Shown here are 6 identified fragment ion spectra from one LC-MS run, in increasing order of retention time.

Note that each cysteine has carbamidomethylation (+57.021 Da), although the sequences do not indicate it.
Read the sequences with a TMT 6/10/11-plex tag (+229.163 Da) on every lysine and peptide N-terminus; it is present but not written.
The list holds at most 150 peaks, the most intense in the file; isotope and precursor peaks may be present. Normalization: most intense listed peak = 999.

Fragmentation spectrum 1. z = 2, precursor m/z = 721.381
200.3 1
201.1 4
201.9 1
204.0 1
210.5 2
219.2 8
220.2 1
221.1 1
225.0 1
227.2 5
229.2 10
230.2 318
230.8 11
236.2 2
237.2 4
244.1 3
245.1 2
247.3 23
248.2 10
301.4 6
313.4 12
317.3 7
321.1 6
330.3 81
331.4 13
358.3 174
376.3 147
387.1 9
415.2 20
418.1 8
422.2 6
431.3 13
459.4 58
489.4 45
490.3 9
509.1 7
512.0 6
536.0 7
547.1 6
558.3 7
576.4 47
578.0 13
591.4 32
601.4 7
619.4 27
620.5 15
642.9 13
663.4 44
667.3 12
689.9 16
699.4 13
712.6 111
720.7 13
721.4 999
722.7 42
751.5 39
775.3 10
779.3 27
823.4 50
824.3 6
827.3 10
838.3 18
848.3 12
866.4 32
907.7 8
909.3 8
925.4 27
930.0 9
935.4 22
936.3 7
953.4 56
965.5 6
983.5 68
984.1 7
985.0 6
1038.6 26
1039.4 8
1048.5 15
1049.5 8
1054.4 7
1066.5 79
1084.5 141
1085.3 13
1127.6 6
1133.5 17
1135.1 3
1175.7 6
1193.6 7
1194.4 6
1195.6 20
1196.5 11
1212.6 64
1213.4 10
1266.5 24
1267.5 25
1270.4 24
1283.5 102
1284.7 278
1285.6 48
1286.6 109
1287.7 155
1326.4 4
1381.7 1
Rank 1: QTCCSSLK (99%)
Fragment assignments:
ion	m/z
a1	330.3
b1 or y1-H2O	358.3
y1	376.3
a2	431.3
b2	459.4
y2	489.4
y2+i	490.3
y3-H2O	558.3
y3	576.4
a3	591.4
b3-H2O	601.4
b3	619.4
y4	663.4
p-H2O²⁺	712.6
b4	779.3
y5	823.4
y5+i	824.3
a5	838.3
b5-H2O	848.3
b5	866.4
a6	925.4
b6-H2O	935.4
b6-H2O+i	936.3
b6	953.4
y6	983.5
b7-H2O	1048.5
b7	1066.5
y7	1084.5

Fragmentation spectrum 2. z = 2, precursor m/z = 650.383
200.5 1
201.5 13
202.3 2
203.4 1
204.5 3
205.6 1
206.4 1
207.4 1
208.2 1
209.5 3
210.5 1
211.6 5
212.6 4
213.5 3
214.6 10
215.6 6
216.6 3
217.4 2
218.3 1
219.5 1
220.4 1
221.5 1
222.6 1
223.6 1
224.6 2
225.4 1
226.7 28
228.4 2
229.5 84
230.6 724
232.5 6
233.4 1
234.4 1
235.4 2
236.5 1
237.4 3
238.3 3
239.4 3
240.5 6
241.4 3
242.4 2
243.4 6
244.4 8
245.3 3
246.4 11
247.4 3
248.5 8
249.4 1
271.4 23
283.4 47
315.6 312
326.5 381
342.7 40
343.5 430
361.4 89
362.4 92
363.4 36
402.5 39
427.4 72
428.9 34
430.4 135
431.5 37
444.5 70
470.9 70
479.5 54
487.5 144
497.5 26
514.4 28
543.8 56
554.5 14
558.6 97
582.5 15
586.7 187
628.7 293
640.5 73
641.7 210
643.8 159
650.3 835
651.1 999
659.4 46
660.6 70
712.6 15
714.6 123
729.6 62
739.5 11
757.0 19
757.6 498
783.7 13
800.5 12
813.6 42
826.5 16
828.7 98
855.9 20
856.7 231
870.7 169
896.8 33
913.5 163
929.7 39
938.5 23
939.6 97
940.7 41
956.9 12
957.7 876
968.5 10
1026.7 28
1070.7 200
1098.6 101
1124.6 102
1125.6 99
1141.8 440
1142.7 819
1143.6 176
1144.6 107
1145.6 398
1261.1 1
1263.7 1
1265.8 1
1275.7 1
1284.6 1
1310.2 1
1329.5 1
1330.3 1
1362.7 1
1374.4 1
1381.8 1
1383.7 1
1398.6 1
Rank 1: ISGVGNVTPAR (99%)
Fragment assignments:
ion	m/z
a1	315.6
b1 or y3	343.5
a2	402.5
y4-NH3	427.4
b2	430.4
b2+i	431.5
y4	444.5
y10²⁺	479.5
b3	487.5
a4	558.6
b4	586.7
y6-NH3	640.5
p-H2O²⁺	641.7
y7	714.6
a6	729.6
b6	757.6
y8	813.6
a7	828.7
b7	856.7
y9	870.7
a8	929.7
y10	957.7
a9	1026.7

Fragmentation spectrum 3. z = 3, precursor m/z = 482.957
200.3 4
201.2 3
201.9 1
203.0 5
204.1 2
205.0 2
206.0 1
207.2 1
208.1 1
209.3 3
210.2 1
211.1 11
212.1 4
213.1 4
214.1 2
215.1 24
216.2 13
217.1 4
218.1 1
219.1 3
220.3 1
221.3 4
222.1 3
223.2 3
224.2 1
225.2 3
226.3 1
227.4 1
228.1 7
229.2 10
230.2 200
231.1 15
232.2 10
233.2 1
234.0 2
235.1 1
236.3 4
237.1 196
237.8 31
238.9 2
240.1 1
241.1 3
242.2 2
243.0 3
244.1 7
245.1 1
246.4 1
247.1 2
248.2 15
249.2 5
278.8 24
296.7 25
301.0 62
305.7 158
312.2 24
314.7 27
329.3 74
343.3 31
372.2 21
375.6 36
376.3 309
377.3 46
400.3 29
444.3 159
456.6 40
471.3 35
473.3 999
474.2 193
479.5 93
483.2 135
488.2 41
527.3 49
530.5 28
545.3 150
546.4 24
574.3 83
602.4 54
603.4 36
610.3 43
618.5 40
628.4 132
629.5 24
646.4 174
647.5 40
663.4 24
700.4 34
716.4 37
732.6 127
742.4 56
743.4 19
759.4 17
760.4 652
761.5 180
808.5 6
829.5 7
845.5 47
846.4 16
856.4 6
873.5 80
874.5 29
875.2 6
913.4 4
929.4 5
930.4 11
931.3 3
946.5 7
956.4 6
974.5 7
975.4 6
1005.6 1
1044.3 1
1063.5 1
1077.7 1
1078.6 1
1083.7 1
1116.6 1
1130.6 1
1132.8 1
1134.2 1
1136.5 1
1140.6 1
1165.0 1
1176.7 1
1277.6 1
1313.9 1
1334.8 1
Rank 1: VDTTNLTPK (99%)
Fragment assignments:
ion	m/z
y2²⁺	237.1
b4-H2O²⁺	314.7
b1	329.3
y1	376.3
y1+i	377.3
b2	444.3
y2	473.3
y2+i	474.2
b3	545.3
b3+i	546.4
y3	574.3
b4-H2O	628.4
b4-H2O+i	629.5
b4	646.4
b4+i	647.5
b5-H2O	742.4
b5-H2O+i	743.4
b5	760.4
b5+i	761.5
b6	873.5
b6+i	874.5

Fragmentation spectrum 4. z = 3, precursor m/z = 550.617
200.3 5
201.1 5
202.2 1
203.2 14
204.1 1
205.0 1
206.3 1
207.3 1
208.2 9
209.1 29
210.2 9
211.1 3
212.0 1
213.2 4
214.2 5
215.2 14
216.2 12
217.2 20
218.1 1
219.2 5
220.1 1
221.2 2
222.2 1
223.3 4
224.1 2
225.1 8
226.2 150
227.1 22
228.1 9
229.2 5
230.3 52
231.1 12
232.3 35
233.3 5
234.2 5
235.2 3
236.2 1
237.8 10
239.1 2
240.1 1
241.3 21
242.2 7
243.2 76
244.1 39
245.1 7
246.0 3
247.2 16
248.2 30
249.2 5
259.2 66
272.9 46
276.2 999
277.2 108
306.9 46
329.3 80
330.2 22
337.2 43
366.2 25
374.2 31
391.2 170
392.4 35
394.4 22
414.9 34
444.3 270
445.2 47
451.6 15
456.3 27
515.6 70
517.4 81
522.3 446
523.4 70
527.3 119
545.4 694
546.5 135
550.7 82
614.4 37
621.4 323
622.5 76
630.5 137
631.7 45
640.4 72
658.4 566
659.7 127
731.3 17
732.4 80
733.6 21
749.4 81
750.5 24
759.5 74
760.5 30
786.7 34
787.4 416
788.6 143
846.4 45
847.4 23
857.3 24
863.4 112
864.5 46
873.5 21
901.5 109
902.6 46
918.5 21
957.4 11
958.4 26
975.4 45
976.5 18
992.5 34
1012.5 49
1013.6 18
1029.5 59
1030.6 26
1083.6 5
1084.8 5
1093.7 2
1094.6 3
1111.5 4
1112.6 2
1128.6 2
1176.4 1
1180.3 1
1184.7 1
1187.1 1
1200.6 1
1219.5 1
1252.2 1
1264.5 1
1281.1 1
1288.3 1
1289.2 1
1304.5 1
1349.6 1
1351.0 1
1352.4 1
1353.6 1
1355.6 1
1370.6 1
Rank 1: VDTLENQVMDTR (99%)
Fragment assignments:
ion	m/z
y2-NH3	259.2
y2	276.2
b1	329.3
y6-H2O²⁺	366.2
y3-NH3	374.2
y3	391.2
y3+i	392.4
b2	444.3
b2+i	445.2
a3	517.4
y4	522.3
y4+i	523.4
b3-H2O	527.3
b3	545.4
b3+i	546.5
y5	621.4
y5+i	622.5
b9²⁺ or a4	630.5
b4-H2O	640.4
b4	658.4
y6-NH3	732.4
y6-NH3+i	733.6
y6	749.4
y6+i	750.5
a5	759.5
b5	787.4
b5+i	788.6
y7-NH3	846.4
y7-NH3+i	847.4
y7	863.4
y7+i	864.5
b6	901.5
b6+i	902.6
y8-NH3	975.4
y8-NH3+i	976.5
y8	992.5
b7-NH3	1012.5
b7-NH3+i	1013.6
b7	1029.5
b7+i	1030.6

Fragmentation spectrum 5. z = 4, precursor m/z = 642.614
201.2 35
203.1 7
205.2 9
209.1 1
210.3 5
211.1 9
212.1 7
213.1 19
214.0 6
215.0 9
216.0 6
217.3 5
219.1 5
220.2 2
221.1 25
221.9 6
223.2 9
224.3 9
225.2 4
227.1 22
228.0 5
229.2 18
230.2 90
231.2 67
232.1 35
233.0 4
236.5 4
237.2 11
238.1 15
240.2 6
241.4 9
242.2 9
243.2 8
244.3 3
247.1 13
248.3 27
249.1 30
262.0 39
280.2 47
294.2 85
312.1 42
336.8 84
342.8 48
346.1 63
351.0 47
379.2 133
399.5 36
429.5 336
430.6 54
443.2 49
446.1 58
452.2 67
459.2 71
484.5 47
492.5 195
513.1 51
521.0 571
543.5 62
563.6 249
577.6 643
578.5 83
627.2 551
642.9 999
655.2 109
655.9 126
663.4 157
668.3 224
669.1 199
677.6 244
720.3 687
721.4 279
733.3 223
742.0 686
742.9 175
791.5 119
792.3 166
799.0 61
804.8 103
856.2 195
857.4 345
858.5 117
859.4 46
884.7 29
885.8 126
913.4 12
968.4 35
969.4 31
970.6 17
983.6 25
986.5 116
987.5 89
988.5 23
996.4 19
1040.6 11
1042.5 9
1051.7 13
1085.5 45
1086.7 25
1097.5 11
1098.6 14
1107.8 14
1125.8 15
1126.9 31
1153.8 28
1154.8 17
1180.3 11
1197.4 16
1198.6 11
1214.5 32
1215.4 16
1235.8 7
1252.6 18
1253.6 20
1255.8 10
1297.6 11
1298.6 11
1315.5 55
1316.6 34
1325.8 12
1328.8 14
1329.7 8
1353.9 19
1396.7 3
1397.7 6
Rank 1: KIGPEGLVTEVEHGGFLGNR (99%)
Fragment assignments:
ion	m/z
y4²⁺	230.2
b1²⁺	294.2
y3	346.1
b2²⁺	351.0
b3²⁺	379.2
y8²⁺	429.5
y4	459.2
b5²⁺	492.5
b6²⁺	521.0
y10²⁺	543.5
b7²⁺	577.6
b8²⁺	627.2
y19-H2O³⁺ or b15³⁺	655.2
y6	663.4
b9²⁺	677.6
y7	720.3
y7+i	721.4
b10-H2O²⁺ or b10-NH3²⁺	733.3
b10²⁺	742.0
b11²⁺	791.5
b12²⁺	856.2
y8	857.4
y8+i	858.5
y9-H2O	968.4
b5	983.6
y9	986.5
y9+i	987.5
y10	1085.5
y10+i	1086.7
b7	1153.8
b7+i	1154.8
y11	1214.5
y11+i	1215.4
b8	1252.6
y12	1315.5
y12+i	1316.6
b9	1353.9

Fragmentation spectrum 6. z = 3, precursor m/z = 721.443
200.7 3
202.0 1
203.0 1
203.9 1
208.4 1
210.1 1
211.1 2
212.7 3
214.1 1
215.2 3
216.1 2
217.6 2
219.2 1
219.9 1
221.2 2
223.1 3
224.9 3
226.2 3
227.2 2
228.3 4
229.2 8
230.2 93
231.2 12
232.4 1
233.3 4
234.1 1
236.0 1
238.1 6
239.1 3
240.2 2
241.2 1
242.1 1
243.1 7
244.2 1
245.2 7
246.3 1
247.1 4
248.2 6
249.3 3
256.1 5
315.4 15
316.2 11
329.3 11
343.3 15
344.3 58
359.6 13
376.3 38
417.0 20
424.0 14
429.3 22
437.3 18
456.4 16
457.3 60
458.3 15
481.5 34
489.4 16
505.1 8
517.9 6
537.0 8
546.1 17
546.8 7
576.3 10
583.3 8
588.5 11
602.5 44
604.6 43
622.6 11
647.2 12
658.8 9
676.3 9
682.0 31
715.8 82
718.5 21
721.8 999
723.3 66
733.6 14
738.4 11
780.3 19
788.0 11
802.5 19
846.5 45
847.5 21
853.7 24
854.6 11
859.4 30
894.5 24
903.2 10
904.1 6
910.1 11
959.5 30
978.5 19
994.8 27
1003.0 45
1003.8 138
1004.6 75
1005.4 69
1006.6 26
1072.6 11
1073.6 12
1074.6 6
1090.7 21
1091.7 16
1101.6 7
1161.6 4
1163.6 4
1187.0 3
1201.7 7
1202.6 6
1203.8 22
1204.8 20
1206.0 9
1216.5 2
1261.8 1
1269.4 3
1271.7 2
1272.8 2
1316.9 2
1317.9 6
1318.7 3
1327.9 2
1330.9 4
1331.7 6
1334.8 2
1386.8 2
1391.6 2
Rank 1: NIFNQIIEEVKK (99%)
Fragment assignments:
ion	m/z
b1	344.3
y1	376.3
y3²⁺	417.0
b5²⁺	424.0
a2	429.3
b2	457.3
b2+i	458.3
y4²⁺	481.5
y5²⁺	546.1
y6²⁺	602.5
b4	718.5
y2	733.6
y9²⁺	780.3
b5	846.5
b5+i	847.5
y10²⁺	853.7
b11²⁺	894.5
y11²⁺	910.1
b6	959.5
b7	1072.6
y5-NH3	1073.6
y5-NH3+i	1074.6
y5	1090.7
y5+i	1091.7
b8	1201.7
b8+i	1202.6
y6	1203.8
y6+i	1204.8
y7	1316.9

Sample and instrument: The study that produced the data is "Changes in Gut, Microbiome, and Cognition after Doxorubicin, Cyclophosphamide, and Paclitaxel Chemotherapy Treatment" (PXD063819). Derived from Mus musculus. Mice were treated with chemotherapy (doxorubicin, cyclophosphamide and paclitaxel) to relate intestinal inflammation, gut microbiome changes and cognitive changes. Proteins were quantified in one TMT multiplex combining treated and control samples, split into basic-pH super-fractions. The digest was prepared with trypsin. Acquired on Orbitrap Eclipse. Fragment m/z values are accurate only to about 0.5.